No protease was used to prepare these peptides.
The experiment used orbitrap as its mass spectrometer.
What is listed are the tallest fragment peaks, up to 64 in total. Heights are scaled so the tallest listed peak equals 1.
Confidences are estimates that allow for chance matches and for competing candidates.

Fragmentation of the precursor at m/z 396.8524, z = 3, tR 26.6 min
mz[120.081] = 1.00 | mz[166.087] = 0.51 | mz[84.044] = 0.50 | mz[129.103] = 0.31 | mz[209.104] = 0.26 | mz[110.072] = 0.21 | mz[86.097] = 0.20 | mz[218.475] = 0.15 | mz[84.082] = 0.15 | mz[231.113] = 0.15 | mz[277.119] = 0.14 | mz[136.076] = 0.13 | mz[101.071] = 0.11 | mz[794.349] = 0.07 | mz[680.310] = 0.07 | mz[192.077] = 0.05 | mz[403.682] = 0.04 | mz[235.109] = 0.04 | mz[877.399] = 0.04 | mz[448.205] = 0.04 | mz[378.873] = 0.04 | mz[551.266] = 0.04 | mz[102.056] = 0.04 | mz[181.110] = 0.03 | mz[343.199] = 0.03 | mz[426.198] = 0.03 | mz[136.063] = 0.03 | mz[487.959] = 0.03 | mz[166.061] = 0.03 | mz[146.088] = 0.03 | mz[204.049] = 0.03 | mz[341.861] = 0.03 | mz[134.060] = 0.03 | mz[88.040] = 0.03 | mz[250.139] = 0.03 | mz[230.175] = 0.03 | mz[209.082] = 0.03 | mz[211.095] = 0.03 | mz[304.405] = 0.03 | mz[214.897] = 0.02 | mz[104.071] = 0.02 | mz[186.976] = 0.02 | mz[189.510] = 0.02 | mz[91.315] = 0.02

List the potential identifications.
AHDRAENTQF
Probability correct: 0.99

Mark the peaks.
y1	166.087
b2	209.104
b5	551.266
b6	680.310
b7	794.349
b8^2+	448.205
y2-NH3	277.119
b8-H2O	877.399
a2	181.110
Imm-E-H2O	84.044
Imm-D	88.040
Imm-Q	101.071
Imm-E	102.056
Imm-H	110.072
Imm-F	120.081

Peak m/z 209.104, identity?
m/z 209.104 is assigned as b2, that is, the first 2 residues (AH), charge 1+.